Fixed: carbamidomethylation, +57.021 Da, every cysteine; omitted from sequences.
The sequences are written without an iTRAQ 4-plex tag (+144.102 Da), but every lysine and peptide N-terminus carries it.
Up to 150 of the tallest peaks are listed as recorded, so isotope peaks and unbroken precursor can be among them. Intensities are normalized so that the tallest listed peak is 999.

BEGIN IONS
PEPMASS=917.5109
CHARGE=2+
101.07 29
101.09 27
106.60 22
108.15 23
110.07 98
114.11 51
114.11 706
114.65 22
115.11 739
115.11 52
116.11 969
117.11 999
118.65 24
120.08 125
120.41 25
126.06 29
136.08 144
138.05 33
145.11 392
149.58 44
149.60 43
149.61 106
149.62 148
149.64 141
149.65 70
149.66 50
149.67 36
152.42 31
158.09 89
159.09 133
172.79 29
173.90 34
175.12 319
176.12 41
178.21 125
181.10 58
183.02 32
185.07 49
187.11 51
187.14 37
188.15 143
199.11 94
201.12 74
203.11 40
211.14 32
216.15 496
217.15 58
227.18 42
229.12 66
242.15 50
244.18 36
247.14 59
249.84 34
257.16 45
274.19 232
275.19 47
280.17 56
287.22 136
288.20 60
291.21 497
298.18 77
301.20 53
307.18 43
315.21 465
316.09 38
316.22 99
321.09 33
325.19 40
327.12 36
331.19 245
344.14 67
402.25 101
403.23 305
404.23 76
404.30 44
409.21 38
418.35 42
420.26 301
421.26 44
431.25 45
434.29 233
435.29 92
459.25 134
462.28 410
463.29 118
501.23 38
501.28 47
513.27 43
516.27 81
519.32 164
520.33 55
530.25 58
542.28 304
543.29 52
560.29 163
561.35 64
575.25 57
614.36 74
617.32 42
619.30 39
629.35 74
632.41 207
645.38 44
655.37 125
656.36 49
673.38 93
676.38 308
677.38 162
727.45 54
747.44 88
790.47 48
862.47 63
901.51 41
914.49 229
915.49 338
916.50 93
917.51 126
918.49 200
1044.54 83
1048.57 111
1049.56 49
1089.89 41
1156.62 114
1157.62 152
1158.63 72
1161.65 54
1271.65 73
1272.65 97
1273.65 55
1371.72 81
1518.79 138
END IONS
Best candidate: WQTLLSVDDLVEK
Estimated confidence: confident
Close rivals: nothing close
Molecular formula: C78[13C]6H136N18[15N]2O25; Theoretical neutral mass: 1833.0127 Da; Matched intensity: 48%; Species: Mus musculus; Neutral mass: 1833.007 Da; Residues whose order the peaks leave open: S6-V7
Marked peaks:
291.21	y1
420.26	y2
519.32	y3
632.41	y4
747.44	y5
862.47	y6
1048.57	y8
1161.65	y9
331.19	b1
459.25	b2
560.29	b3
673.38	b4
274.19	y1-NH3
402.25	y2-H2O
403.23	y2-NH3
516.27	y8-NH3²⁺
629.35	y10-NH3²⁺
542.28	b3-H2O
655.37	b4-H2O
431.25	a2
645.38	a4
344.14	internal DDL
101.07	imm(Q)
159.09	imm(W)
145.11	cleaved tag
114.11	reporter
114.11	reporter
115.11	reporter
115.11	reporter
116.11	reporter
117.11	reporter
275.19	y1-NH3 13C
404.23	y2-NH3 13C
421.26	y2 13C
520.33	y3 13C
543.29	b3-H2O 13C
1049.56	y8 13C

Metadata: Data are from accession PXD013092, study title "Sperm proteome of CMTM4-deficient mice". Sample organism: Mus musculus. Conditions of this sample: material: sperm; itraq mix: Cmtm4 knockout and wild type. The proteins underwent trypsin digestion. Tandem mass spectra were obtained on Q Exactive.